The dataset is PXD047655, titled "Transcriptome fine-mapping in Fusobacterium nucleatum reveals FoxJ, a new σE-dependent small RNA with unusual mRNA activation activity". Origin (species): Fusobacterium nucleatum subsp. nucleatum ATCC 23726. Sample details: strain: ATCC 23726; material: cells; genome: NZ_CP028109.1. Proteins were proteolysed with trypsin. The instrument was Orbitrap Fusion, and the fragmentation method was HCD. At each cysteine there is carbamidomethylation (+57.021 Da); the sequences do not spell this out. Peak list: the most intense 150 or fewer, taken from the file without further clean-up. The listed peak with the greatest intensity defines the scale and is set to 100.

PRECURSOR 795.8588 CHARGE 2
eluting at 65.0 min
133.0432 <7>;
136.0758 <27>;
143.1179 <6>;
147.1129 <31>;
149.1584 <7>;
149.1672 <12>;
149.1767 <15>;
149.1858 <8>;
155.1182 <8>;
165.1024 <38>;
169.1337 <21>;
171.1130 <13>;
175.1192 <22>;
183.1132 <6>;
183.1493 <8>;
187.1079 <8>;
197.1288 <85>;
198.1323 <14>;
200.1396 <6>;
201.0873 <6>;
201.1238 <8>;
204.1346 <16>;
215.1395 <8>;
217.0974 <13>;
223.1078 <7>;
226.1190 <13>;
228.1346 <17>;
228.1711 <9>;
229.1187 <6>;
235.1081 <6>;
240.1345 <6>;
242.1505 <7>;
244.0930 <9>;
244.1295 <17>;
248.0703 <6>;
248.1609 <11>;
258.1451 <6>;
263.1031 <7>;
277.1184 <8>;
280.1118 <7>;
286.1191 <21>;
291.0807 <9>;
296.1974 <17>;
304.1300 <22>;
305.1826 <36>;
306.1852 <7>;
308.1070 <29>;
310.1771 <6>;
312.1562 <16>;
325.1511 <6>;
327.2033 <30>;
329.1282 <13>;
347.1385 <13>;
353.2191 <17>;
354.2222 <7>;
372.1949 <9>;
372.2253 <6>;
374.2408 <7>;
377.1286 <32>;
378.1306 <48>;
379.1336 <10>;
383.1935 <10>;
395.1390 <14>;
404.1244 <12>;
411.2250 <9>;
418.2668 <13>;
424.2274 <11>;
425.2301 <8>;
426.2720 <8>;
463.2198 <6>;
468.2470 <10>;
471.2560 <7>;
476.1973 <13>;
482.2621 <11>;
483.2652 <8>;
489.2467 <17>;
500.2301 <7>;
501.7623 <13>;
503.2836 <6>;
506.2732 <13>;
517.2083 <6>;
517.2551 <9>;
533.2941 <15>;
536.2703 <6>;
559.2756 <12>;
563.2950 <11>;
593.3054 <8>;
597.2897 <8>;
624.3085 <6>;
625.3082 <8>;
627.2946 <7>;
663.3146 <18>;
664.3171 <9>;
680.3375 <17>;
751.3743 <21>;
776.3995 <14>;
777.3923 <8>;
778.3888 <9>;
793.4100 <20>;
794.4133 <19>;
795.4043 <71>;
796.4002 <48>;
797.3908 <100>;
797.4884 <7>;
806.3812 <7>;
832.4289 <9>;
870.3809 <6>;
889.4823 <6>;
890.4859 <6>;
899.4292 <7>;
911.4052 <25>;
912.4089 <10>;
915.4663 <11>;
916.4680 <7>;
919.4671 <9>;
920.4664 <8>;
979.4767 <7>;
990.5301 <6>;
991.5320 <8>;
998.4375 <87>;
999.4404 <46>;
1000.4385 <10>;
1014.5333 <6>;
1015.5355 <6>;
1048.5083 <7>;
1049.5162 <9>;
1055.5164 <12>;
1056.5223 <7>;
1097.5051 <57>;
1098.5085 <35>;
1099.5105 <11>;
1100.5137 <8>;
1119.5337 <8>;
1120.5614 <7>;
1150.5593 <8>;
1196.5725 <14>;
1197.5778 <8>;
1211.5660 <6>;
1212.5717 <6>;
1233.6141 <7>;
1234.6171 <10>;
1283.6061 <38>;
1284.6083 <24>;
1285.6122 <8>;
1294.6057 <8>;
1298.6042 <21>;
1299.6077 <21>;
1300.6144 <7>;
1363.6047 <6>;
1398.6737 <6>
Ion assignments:
mz,ion
133.04,C(cam) immonium
136.08,Y immonium
175.12,y1
280.11,a2
308.11,b2
329.13,int. CSV-H2O
347.14,int. CSV
377.13,b3-H2O
395.14,b3
476.20,b4-H2O
489.25,y4-NH3
506.27,y4
593.31,y5
663.31,y6-NH3
664.32,y6-NH3 iso1
680.34,y6
751.37,y7
911.41,y8
912.41,y8 iso1
998.44,y9
999.44,y9 iso1
1000.44,y9 iso2
1097.51,y10
1098.51,y10 iso1
1099.51,y10 iso2
1100.51,y10 iso3
1196.57,y11
1197.58,y11 iso1
1283.61,y12
1284.61,y12 iso1
1285.61,y12 iso2
Matches:
  FCSVVSCASSPYAR - 0.99
Theoretical neutral mass: 1589.6966 Da
Error: +4.0 ppm
Matched intensity: 30%
Cleavages seen: 10 of 13
Source protein: Adenosylcobinamide-GDP ribazoletransferase (cobS, Q8R666)
Further peaks fit a co-eluting peptide: IDKNETLICENLK/2 at m/z 795.42, with y1 147.11, b2 229.12, y3 374.24, b4 471.26, y4 503.28, y6 776.40, y7 889.48, y8 990.53, y10 1233.61